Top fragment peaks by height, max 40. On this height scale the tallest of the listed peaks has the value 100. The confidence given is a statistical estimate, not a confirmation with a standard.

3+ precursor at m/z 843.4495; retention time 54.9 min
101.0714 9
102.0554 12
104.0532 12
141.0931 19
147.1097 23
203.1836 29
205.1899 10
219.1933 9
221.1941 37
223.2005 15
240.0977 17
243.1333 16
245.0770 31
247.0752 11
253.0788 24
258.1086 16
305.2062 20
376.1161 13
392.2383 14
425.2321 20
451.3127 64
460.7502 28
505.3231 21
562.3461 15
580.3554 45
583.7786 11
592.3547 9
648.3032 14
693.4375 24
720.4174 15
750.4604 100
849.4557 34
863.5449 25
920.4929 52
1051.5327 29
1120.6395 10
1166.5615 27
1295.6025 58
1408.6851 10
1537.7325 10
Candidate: [+304.2054]-SLSQEAMDEIEQLGLEK[+304.2054]
Confidence: 0.99
Calculated mass: 2527.3301 Da; Matched intensity: 73%; Bond coverage: 16 of 16; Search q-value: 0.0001; Measured neutral mass: 2527.327 Da; Residues the ladder does not order: none
Fragment annotation:
451.3127	y1
580.3554	y2
693.4375	y3
750.4604	y4
863.5449	y5
1120.6395	y7
392.2383	b1
505.3231	b2
592.3547	b3
720.4174	b4
849.4557	b5
920.4929	b6
1051.5327	b7
1166.5615	b8
1295.6025	b9
1408.6851	b10
1537.7325	b11
562.3461	y2-H2O
240.0977	int(QE-H2O)
243.1333	int(EI)
245.0770	int(DE)
247.0752	int(MD)
258.1086	int(QE)
376.1161	int(MDE)
101.0714	Q immonium
102.0554	E immonium
104.0532	M immonium

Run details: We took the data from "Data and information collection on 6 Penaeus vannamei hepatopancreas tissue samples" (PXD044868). The sample material stems from Penaeus vannamei. Sample conditions: material: hepatopancreas; treatment: white spot syndrome virus infection; time: 12 h post infection. Proteolytic enzyme: trypsin. Source instrument: Q Exactive HF.